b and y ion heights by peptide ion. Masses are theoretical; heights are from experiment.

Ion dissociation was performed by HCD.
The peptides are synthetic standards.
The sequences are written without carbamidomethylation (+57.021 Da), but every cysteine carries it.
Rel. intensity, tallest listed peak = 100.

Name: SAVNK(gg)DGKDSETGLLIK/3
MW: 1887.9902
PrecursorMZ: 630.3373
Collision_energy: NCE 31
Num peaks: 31
147.113 22 y(1)
159.076 54 b(2)
258.145 16 b(3)
260.197 16 y(2)
372.188 4 b(4)
373.281 7 y(3)
486.365 2 y(4)
515.252 2 b(9)^2
543.386 9 y(5)
552.319 4 y(10)^2
580.830 14 y(11)^2
614.326 4 b(5)
623.289 4 b(11)^2
638.343 20 y(12)^2
644.434 20 y(6)
702.323 3 b(13)^2
729.353 6 b(6)
758.866 5 b(14)^2
759.412 40 y(13)^2
773.477 7 y(7)
786.374 2 b(7)
815.408 3 b(15)^2
816.434 100 y(14)^2
860.509 16 y(8)
865.968 80 y(15)^2
871.950 2 b(16)^2
901.486 8 y(16)^2
975.536 22 y(9)
1029.496 2 b(9)
1160.652 6 y(11)
1275.679 5 y(12)

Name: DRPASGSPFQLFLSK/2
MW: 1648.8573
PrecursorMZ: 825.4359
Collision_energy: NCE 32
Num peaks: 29
147.113 30 y(1)
234.145 100 y(2)
272.135 32 b(2)
347.229 49 y(3)
384.685 14 b(8)^2
440.225 5 b(4)
458.220 16 b(9)^2
494.297 44 y(4)
522.249 82 b(10)^2
578.791 91 b(11)^2
584.279 3 b(6)
607.381 17 y(5)
652.325 24 b(12)^2
671.311 42 b(7)
689.872 5 y(13)^2
708.867 5 b(13)^2
735.440 7 y(6)
752.383 6 b(14)^2
767.922 87 y(14)^2
915.432 26 b(9)
979.561 10 y(8)
1043.490 64 b(10)
1156.575 73 b(11)
1210.647 7 y(11)
1281.684 3 y(12)
1303.643 52 b(12)
1378.737 22 y(13)
1416.727 34 b(13)
1503.759 16 b(14)

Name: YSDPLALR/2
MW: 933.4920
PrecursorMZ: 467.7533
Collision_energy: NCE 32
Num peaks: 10
175.119 6 y(1)
251.103 7 b(2)
285.192 12 y(5)^2
288.203 3 y(2)
359.240 10 y(3)
366.130 2 b(3)
472.324 10 y(4)
569.377 100 y(5)
684.404 21 y(6)
771.436 27 y(7)

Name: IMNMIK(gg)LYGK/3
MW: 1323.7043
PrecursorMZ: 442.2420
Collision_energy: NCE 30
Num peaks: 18
147.113 24 y(1)
204.134 96 y(2)
245.132 36 b(2)
359.175 100 b(3)
361.713 7 y(5)^2
367.198 93 y(3)
418.255 11 y(6)^2
480.282 85 y(4)
483.776 17 y(7)^2
490.215 26 b(4)
540.797 8 y(8)^2
603.299 6 b(5)
606.317 9 y(9)^2
722.420 100 y(5)
835.504 53 y(6)
845.437 4 b(6)
966.544 34 y(7)
1080.587 14 y(8)

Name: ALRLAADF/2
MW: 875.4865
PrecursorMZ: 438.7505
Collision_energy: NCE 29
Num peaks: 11
166.086 66 y(1)
185.128 4 b(2)
263.179 2 b(5)^2
281.113 22 y(2)
341.230 7 b(3)
454.314 3 b(4)
525.351 24 b(5)
596.388 37 b(6)
692.373 8 y(6)
711.415 100 b(7)
805.457 2 y(7)

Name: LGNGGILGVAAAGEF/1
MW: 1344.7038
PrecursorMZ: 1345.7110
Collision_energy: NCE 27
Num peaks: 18
285.156 11 b(3)
342.177 16 b(4)
399.199 16 b(5)
423.187 20 y(4)
494.225 12 y(5)
512.283 64 b(6)
565.262 23 y(6)
625.367 47 b(7)
682.388 49 b(8)
721.352 46 y(8)
781.457 99 b(9)
834.436 100 y(9)
852.494 99 b(10)
923.531 93 b(11)
947.520 9 y(10)
994.568 87 b(12)
1051.589 26 b(13)
1180.632 56 b(14)

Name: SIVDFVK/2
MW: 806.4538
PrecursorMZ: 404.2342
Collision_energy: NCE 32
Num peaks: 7
147.113 31 y(1)
201.123 29 b(2)
246.181 35 y(2)
393.250 36 y(3)
508.277 29 y(4)
607.345 100 y(5)
720.429 2 y(6)

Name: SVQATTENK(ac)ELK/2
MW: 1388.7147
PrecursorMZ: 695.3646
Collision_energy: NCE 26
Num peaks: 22
147.113 13 y(1)
187.108 40 b(2)
260.197 10 y(2)
315.166 59 b(3)
386.203 27 b(4)
389.239 8 y(3)
452.243 5 y(7)^2
487.251 8 b(5)
502.767 6 y(8)^2
559.345 8 y(4)
588.299 1 b(6)
602.314 45 y(10)^2
651.849 2 y(11)^2
673.388 28 y(5)
717.341 1 b(7)
802.430 33 y(6)
903.478 63 y(7)
1001.490 2 b(9)
1004.526 93 y(8)
1075.563 100 y(9)
1130.532 2 b(10)
1203.622 26 y(10)